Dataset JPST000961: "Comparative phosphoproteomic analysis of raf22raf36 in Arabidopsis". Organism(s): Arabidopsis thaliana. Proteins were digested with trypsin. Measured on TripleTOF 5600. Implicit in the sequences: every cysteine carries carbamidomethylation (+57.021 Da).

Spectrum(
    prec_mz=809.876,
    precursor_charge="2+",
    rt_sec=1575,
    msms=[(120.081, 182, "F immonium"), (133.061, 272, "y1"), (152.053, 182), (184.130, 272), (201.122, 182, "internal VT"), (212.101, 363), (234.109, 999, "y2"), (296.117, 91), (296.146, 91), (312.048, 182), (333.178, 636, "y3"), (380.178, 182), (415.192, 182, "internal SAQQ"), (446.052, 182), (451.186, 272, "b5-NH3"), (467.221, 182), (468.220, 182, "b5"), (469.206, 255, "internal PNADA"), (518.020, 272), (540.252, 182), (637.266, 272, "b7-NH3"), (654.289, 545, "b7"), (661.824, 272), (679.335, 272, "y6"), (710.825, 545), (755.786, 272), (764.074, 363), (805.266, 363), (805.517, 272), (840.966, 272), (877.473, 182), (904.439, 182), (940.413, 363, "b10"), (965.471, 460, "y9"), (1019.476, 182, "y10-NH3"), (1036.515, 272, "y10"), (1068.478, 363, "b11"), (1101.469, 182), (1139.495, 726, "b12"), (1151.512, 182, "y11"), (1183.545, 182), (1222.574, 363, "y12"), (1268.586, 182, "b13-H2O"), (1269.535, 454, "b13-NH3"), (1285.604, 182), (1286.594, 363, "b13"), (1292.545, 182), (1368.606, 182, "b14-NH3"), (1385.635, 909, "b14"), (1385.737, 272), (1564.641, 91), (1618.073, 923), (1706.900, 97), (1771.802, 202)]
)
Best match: ANPNADASAQQAFVTN (99%)
Bonds covered: 10 of 15 | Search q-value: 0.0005 | Residues whose order the peaks leave open: A1-N4, S8-Q10